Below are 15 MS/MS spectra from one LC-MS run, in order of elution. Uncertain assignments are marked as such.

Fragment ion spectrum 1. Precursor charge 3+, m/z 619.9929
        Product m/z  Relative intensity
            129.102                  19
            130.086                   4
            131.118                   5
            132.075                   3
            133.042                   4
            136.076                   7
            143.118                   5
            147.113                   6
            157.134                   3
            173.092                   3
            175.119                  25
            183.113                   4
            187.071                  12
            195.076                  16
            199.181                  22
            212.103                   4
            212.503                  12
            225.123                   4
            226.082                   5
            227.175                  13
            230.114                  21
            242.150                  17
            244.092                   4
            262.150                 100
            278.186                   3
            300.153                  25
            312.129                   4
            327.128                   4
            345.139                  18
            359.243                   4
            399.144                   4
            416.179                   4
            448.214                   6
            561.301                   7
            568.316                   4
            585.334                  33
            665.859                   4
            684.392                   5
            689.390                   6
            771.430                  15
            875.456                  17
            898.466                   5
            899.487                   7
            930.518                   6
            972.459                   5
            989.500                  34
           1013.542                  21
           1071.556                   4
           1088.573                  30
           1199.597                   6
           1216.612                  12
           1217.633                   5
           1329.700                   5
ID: unassigned

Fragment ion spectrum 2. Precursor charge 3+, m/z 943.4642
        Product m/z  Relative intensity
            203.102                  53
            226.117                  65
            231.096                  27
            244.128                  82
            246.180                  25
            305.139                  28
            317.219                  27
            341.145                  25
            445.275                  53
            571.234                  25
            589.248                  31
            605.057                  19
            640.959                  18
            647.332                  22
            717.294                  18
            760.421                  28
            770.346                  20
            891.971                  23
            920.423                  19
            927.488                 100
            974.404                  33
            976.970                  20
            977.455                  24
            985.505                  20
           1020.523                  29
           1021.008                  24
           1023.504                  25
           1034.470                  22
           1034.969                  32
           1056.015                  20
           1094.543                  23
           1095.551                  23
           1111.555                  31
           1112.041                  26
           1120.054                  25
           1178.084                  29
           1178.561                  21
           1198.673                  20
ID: TEDKDQAADAPERDSPLLDLSDQAVK as its M+1 isotope
Assignment confidence: secure
Modified residues: none; Share of listed intensity explained: 68%; Order taken from the database: T1-E2, D3-D5, A8-D9, P11-S15, P16-L17, S21-D22, V25-K26
Assigned peaks: 203.102 (a2), 231.096 (b2), 244.128 (int(DK)), 246.180 (y2), 317.219 (y3), 445.275 (y4), 571.234 (b5-18), 589.248 (b5), 647.332 (y6), 717.294 (b6), 760.421 (y7), 770.346 (b7-18), 891.971 (y16^2), 920.423 (b17^2), 927.488 (y17^2), 974.404 (b9), 976.970 (b18^2), 1020.523 (y19^2), 1034.470 (b19^2), 1034.969 (b19^2 13C), 1056.015 (y20^2), 1111.555 (y21-17^2), 1120.054 (y21^2), 1198.673 (y11)

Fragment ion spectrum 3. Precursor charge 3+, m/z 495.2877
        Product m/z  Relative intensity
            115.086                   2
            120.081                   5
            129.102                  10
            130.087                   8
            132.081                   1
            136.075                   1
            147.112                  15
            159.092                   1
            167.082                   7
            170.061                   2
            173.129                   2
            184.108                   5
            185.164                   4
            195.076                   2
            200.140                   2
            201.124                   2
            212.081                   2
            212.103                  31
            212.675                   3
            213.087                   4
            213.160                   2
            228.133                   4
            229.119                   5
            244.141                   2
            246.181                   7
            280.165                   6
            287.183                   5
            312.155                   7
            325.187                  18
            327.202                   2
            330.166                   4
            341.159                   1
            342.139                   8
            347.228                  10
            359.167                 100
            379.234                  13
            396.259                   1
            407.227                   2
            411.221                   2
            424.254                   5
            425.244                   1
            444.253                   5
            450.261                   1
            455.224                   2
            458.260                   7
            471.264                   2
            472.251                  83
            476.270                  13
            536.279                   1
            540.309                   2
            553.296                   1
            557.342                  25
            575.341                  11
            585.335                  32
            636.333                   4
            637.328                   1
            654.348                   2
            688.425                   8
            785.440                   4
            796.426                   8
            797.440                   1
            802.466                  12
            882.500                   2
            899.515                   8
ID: RSDLIPNLVE[+14.0157]SVK
Assignment confidence: uncertain
Assigned peaks: 129.102 (y1-18), 130.087 (y1-17), 147.112 (y1), 184.108 (int(PN-28)), 185.164 (int(LV-28)), 200.140 (int(NL-28)), 201.124 (int(DL-28)), 212.103 (int(PN)), 213.160 (int(LV)), 228.133 (int(NL)), 229.119 (int(DL)), 244.141 (b2), 246.181 (y2), 312.155 (int(VE[+14.0157]S-18)), 325.187 (int(IPN)), 327.202 (int(NLV)), 330.166 (int(VE[+14.0157]S)), 341.159 (b3-18), 342.139 (b3-17), 359.167 (b3), 424.254 (int(PNLV)), 444.253 (a4), 450.261 (y8^2), 455.224 (b4-17), 458.260 (y4-18), 472.251 (b4), 476.270 (y4), 557.342 (a5), 575.341 (y5), 585.335 (b5), 654.348 (int(PNLVE[+14.0157]S)), 688.425 (y6), 785.440 (y7-17), 796.426 (b7), 802.466 (y7), 882.500 (y8-17), 899.515 (y8)

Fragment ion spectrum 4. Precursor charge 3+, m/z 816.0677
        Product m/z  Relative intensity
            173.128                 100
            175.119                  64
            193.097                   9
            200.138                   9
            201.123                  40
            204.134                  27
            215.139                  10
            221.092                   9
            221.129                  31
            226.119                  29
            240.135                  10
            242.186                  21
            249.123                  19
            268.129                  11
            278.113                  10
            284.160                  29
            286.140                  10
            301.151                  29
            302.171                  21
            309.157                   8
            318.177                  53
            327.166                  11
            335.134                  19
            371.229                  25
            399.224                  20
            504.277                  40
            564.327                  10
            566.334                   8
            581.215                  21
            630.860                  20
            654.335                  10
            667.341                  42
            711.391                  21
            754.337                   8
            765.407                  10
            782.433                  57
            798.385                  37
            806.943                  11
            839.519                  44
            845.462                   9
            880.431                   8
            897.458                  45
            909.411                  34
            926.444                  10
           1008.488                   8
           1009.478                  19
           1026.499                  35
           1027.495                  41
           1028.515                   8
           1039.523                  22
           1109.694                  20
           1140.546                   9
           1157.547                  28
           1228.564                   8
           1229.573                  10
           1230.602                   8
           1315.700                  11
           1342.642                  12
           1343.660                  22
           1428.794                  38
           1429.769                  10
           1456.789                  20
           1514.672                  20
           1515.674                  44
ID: LKELGYNLGDNAMEDAFNRFK as its M+1 isotope
Assignment confidence: probable
Modified residues: none; Share of listed intensity explained: 31%; Order taken from the database: L1-K2, L4-L8, G9-D10, N18-K21
Assigned peaks: 242.186 (b2), 286.140 (int(LGD)), 335.134 (int(GYN)), 371.229 (b3), 564.327 (y4), 711.391 (y5), 765.407 (y6-17), 782.433 (y6), 880.431 (y7-17), 897.458 (y7), 1008.488 (y8-18), 1009.478 (y8-17), 1026.499 (y8), 1027.495 (y8 13C), 1157.547 (y9), 1228.564 (y10), 1229.573 (y10 13C), 1342.642 (y11), 1514.672 (y13), 1515.674 (y13 13C)

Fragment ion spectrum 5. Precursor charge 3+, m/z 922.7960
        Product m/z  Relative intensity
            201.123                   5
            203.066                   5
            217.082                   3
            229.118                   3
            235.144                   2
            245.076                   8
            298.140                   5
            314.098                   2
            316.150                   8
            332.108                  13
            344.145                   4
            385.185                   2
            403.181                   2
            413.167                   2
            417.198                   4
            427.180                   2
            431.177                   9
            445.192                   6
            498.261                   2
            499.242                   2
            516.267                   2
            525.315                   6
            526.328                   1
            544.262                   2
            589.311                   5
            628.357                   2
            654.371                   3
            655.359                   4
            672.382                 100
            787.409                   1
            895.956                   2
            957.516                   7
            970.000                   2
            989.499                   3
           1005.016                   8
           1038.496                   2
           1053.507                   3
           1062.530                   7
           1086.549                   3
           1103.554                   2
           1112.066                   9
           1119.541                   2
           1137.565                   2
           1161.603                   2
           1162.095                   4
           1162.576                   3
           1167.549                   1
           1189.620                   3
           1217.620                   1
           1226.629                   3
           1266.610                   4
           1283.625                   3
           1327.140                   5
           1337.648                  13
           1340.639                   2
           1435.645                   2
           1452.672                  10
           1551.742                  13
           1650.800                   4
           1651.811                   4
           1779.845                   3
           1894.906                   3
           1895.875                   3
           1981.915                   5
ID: ISDEVVDAFYREGAKEGLDPWSIR[+14.0157]
Assignment confidence: favoured
Assigned peaks: 201.123 (b2), 203.066 (int(SD)), 217.082 (int(DE-28)), 229.118 (int(EV)), 245.076 (int(DE)), 298.140 (b3-18), 314.098 (int(SDE-18)), 316.150 (b3), 332.108 (int(SDE)), 344.145 (int(DEV)), 417.198 (a4), 427.180 (b4-18), 431.177 (int(SDEV)), 445.192 (b4), 516.267 (a5), 544.262 (b5), 654.371 (y5-18), 655.359 (y5-17), 672.382 (y5), 787.409 (y6), 895.956 (y15^2), 957.516 (y8), 1005.016 (y17^2), 1062.530 (y18^2), 1086.549 (y9), 1103.554 (y19-17^2), 1112.066 (y19^2), 1161.603 (y20^2), 1162.095 (y20^2 13C), 1217.620 (y21-17^2), 1283.625 (y22^2), 1327.140 (y23^2)

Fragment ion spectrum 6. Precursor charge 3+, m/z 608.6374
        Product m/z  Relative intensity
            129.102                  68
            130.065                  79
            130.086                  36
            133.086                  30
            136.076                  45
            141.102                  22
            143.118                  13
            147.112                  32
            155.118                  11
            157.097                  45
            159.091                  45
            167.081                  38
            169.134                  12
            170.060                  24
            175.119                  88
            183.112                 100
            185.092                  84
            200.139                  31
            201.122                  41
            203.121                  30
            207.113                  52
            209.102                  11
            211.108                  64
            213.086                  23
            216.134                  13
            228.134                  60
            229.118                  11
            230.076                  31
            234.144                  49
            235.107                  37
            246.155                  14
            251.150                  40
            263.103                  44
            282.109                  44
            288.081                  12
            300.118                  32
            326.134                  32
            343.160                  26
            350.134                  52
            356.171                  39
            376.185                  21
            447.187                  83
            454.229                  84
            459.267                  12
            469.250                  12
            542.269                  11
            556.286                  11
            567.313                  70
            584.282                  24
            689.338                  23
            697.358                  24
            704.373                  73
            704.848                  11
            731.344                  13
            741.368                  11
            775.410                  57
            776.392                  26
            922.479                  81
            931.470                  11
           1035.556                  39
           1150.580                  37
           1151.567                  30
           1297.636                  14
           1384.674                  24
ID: no peptide assigned

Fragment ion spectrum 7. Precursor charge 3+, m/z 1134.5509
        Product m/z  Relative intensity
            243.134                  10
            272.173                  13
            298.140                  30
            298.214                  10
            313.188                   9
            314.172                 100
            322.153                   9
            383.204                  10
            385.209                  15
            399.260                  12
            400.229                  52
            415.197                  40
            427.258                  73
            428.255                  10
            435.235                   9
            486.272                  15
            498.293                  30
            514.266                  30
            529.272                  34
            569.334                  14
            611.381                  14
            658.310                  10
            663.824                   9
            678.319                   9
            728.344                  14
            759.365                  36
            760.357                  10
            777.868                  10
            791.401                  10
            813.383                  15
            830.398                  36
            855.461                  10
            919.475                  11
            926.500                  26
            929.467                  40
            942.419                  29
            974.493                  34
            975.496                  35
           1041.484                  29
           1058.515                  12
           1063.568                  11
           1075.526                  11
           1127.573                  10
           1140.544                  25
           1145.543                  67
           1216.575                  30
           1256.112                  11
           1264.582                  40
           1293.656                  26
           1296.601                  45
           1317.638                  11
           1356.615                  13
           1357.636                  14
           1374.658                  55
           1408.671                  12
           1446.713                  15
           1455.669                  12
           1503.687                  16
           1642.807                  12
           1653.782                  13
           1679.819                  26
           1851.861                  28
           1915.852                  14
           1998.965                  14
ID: LGE[+14.0157]LIAAQPEAMTFGDTGLDETHAQIQDLM[+15.9949]R
Assignment confidence: uncertain
Assigned peaks: 298.140 (int(PEA)), 298.214 (int(LIA)), 313.188 (int(AQI)), 314.172 (b3), 322.153 (y2), 399.260 (a4), 427.258 (b4), 435.235 (y3), 486.272 (y4-64), 611.381 (b6), 678.319 (y5), 728.344 (y12-17^2), 791.401 (y6), 813.383 (y14-17^2), 919.475 (y7), 1063.568 (y9-64), 1127.573 (y9), 1293.656 (y11-64), 1296.601 (y23^2), 1357.636 (y11), 1455.669 (y12-17), 1642.807 (y14), 1915.852 (y17), 1998.965 (y18-64)

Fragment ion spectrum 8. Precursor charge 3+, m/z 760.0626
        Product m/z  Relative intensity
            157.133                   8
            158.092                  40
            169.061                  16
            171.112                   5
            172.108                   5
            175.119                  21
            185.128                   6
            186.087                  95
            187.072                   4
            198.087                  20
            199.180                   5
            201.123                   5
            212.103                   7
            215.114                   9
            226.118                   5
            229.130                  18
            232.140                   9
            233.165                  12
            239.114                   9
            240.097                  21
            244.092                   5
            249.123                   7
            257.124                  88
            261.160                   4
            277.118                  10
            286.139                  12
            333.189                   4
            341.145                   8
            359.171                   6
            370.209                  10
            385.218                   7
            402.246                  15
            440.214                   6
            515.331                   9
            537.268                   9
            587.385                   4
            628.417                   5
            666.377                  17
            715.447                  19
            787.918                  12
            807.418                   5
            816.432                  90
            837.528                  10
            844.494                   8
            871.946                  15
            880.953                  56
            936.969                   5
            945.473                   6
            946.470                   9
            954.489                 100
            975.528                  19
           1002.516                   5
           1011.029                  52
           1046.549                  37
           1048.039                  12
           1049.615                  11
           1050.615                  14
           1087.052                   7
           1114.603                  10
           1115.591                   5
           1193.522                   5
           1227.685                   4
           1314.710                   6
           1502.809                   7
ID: NAALFEGGGESLRMESLLGLGR as its M+1 isotope
Assignment confidence: secure
Modified residues: none; Share of listed intensity explained: 84%; Order taken from the database: N1-A2, G8-E10, S11-R13, G19-L20
Assigned peaks: 157.133 (int(AL-28)), 158.092 (a2), 169.061 (b2-17), 171.112 (int(LG)), 175.119 (y1), 185.128 (int(AL)), 186.087 (b2), 187.072 (int(EG)), 201.123 (int(SL)), 215.114 (y2-17), 229.130 (a3), 232.140 (y2), 233.165 (int(LF-28)), 239.114 (b3-18), 240.097 (b3-17), 244.092 (int(EGG)), 249.123 (int(FE-28)), 257.124 (b3), 261.160 (int(LF)), 277.118 (int(FE)), 370.209 (b4), 385.218 (y4-17), 402.246 (y4), 515.331 (y5), 628.417 (y6), 666.377 (y12^2), 715.447 (y7), 787.918 (y15^2), 807.418 (y16-18^2), 816.432 (y16^2), 844.494 (y8), 871.946 (y17-18^2), 880.953 (y17^2), 945.473 (y18-18^2), 954.489 (y18^2), 975.528 (y9), 1002.516 (y19-17^2), 1011.029 (y19^2), 1046.549 (y20^2), 1114.603 (y10-17), 1227.685 (y11-17), 1314.710 (y12-17)

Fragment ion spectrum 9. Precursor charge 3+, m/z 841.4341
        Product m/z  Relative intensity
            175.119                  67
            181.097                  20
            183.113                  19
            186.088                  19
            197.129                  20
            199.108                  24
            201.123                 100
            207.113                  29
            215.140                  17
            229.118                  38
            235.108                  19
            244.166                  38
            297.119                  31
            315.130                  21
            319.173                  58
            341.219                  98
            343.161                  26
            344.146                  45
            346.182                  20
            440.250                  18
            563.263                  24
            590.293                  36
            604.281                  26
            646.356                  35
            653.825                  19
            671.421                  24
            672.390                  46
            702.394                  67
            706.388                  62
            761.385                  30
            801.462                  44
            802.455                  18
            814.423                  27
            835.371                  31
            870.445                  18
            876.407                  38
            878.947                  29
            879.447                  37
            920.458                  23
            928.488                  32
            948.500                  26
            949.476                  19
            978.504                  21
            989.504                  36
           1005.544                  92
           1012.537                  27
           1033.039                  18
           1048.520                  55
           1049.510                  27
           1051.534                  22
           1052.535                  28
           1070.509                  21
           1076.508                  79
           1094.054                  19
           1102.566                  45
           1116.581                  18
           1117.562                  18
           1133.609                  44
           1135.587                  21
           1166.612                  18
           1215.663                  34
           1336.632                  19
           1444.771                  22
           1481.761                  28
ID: DLDLDVQN[+0.9840]RHVILIDDVLDSGR as its M+1 isotope
Assignment confidence: favoured
Could also be: DLDLDVQ[+0.9840]NRHVILIDDVLDSGR as its M+1 isotope, outside chance
Assigned peaks, assuming the first: 175.119 (y1), 201.123 (a2), 229.118 (b2), 319.173 (y3), 343.161 (int(DVQ)), 344.146 (b3), 604.281 (b10^2), 646.356 (y6), 653.825 (b11^2), 761.385 (y7), 876.407 (y8), 989.504 (y9), 1033.039 (y18^2), 1070.509 (b9), 1102.566 (y10), 1215.663 (y11)

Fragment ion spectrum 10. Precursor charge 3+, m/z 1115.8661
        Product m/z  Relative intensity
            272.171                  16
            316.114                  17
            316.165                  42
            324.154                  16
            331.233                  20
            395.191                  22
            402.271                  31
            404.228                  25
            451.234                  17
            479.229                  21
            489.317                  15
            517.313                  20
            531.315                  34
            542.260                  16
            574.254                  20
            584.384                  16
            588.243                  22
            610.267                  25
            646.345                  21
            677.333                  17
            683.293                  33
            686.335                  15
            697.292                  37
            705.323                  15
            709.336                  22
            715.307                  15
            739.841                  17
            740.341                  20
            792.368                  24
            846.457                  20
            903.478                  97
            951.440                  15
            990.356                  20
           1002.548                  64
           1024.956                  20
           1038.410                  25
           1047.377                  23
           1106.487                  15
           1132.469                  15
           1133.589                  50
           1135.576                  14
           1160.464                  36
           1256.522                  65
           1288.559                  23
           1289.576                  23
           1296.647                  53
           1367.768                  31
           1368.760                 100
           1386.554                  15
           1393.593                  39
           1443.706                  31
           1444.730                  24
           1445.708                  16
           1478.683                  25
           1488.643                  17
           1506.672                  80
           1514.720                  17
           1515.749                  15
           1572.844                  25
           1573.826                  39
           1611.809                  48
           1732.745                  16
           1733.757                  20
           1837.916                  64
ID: AFKGLC[+57.0215]N[+0.9840]GEYDHLPEPAFYMVGSIDEAIAK as its M+2 isotope
Assignment confidence: probable
Modified residues: carbamidomethylation on C6 and deamidation on N7; Share of listed intensity explained: 62%; Order taken from the database: A1-G4, G8-D11, P14-E15, P16-A17, S23-I24, I28-K30
Assigned peaks: 316.114 (int(DEA)), 316.165 (int(PAF)), 324.154 (int(PEP)), 331.233 (y3), 395.191 (int(PEPA)), 402.271 (y4), 404.228 (b4), 479.229 (int(PAFY)), 489.317 (a5), 517.313 (b5), 531.315 (y5), 542.260 (int(PEPAF)), 610.267 (int(PAFYM)), 646.345 (y6), 677.333 (b6), 697.292 (b12^2), 705.323 (int(PEPAFY)), 709.336 (int(PAFYMV)), 792.368 (b7), 846.457 (y8), 903.478 (y9), 1002.548 (y10), 1133.589 (y11), 1256.522 (b11), 1296.647 (y12), 1393.593 (b12), 1443.706 (y13), 1478.683 (a13), 1488.643 (b13-18), 1506.672 (b13), 1611.809 (y15), 1732.745 (b15), 1733.757 (b15 13C), 1837.916 (y17)

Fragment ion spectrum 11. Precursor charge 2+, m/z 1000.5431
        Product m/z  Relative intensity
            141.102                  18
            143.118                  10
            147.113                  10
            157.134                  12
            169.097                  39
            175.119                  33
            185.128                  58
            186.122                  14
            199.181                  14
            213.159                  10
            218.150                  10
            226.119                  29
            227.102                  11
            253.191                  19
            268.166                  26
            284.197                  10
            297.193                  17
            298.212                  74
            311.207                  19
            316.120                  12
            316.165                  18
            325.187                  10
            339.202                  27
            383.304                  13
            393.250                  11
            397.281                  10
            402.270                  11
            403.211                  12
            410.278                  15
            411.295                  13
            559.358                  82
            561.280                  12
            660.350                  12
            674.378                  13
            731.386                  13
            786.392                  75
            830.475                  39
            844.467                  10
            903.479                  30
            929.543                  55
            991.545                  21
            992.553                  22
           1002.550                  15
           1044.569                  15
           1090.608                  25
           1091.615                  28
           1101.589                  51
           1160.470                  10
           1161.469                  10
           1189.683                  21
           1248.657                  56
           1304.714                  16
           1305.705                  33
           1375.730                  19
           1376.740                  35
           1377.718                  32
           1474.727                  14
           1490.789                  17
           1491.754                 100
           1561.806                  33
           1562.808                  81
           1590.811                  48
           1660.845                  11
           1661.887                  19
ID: LGPAVADADVVFLAVGTPMR as its M+1 isotope
Assignment confidence: secure
Modified residues: none; Share of listed intensity explained: 30%; Order taken from the database: L1-P3, G16-T17, P18-M19
Assigned peaks: 143.118 (a2), 175.119 (y1), 268.166 (b3), 311.207 (a4), 339.202 (b4), 403.211 (y3), 561.280 (y5), 660.350 (y6), 731.386 (y7), 844.467 (y8), 991.545 (y9), 992.553 (y9 13C), 1090.608 (y10), 1091.615 (y10 13C), 1189.683 (y11), 1304.714 (y12), 1375.730 (y13), 1376.740 (y13 13C), 1490.789 (y14), 1561.806 (y15), 1562.808 (y15 13C), 1660.845 (y16)

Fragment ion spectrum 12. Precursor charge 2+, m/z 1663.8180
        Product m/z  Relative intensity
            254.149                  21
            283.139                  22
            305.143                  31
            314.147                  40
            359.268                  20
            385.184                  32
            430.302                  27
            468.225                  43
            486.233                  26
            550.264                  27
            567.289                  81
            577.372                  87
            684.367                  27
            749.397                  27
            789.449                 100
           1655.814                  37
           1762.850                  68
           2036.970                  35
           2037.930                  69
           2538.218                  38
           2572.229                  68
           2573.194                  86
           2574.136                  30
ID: NAQATVVAPTGTIGLVMDC[+57.0215]DTTGIEPDFALVK + a sodium ion in place of a proton (+21.982 Da) (site open)
Assignment confidence: uncertain
Assigned peaks: 314.147 (b3), 359.268 (y3), 385.184 (b4), 430.302 (y4), 468.225 (b5-18), 486.233 (b5), 567.289 (b6-18), 577.372 (y5), 684.367 (b7), 789.449 (y7), 2036.970 (b20), 2538.218 (b25), 2572.229 (y24)

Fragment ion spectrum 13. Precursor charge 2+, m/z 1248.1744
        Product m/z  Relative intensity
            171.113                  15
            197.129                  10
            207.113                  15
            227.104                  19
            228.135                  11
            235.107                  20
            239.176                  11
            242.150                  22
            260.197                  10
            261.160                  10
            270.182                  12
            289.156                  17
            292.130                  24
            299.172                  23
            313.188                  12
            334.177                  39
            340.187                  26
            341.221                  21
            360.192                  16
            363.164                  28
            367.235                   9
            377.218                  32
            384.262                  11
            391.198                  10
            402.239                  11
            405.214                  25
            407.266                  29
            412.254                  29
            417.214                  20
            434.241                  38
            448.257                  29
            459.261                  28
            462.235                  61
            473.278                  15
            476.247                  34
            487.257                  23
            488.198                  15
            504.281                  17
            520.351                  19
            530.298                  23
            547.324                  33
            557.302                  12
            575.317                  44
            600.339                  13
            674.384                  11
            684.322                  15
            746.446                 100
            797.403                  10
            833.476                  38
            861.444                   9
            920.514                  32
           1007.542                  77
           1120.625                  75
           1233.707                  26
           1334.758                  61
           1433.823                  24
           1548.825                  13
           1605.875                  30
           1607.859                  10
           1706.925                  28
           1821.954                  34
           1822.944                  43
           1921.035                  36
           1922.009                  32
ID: unknown

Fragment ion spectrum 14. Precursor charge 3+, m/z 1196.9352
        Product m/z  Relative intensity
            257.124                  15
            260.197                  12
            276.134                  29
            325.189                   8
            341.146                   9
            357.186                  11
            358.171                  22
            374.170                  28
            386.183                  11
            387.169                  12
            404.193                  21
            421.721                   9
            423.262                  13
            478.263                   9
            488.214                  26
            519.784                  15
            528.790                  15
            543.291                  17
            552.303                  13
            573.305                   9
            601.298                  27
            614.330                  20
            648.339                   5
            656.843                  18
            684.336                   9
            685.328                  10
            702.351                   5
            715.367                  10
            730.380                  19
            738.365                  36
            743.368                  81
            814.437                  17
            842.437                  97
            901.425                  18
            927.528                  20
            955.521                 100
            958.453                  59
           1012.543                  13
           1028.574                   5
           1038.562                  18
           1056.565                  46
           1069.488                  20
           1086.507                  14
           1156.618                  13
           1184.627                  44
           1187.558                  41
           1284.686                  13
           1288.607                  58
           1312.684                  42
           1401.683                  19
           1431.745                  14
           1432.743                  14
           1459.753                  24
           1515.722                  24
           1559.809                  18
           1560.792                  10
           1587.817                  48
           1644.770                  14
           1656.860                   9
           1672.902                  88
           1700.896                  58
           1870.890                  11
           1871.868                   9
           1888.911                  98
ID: unknown

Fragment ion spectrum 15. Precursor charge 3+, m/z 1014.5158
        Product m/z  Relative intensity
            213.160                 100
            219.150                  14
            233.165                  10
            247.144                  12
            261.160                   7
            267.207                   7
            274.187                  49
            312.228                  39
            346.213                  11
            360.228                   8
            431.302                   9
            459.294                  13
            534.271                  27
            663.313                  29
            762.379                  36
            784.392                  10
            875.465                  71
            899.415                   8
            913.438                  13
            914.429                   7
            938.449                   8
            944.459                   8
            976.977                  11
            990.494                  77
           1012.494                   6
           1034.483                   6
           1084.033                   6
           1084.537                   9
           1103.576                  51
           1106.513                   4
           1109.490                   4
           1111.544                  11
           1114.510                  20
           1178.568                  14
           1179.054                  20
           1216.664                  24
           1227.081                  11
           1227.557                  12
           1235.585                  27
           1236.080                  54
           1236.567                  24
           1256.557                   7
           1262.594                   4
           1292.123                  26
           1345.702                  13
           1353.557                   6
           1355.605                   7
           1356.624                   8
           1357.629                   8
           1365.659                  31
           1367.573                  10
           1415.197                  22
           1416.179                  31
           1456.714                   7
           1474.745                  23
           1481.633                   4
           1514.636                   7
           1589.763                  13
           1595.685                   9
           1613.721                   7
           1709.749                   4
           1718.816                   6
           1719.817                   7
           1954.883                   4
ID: IVVFLNKC[+57.0215]DIVEDEELLDLVEMEVR with a sodium ion in place of a proton (+21.982 Da) (unlocalised)
Assignment confidence: probable
Assigned peaks: 213.160 (b2), 219.150 (int(VF-28)), 233.165 (int(FL-28)), 247.144 (int(VF)), 261.160 (int(FL)), 274.187 (y2), 312.228 (b3), 346.213 (int(VVF)), 360.228 (int(VFL)), 431.302 (a4), 459.294 (b4), 534.271 (y4), 663.313 (y5), 762.379 (y6), 784.392 (b13^2), 875.465 (y7), 913.438 (b15^2), 990.494 (y8), 1034.483 (y17^2), 1084.033 (b18^2), 1084.537 (b18^2 13C), 1103.576 (y9), 1111.544 (b9), 1114.510 (y18^2), 1178.568 (y19^2), 1216.664 (y10), 1227.081 (y20-17^2), 1235.585 (y20^2), 1236.080 (y20^2 13C), 1292.123 (y21^2), 1345.702 (y11), 1365.659 (y22^2), 1415.197 (y23^2), 1456.714 (y12-18), 1474.745 (y12), 1589.763 (y13), 1718.816 (y14), 1719.817 (y14 13C)

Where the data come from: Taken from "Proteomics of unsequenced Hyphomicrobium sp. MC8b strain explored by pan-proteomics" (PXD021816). In terms of species, the sample is from Hyphomicrobium sp. MC8b. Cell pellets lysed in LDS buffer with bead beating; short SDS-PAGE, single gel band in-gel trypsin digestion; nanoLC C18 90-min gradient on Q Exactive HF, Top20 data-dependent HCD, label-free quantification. Sample details: strain: MC8b; material: cells; medium: mineral minimal medium; time: exponential phase; genome: PRJEB40967. Protein cleavage by trypsin. Spectra from Q Exactive HF.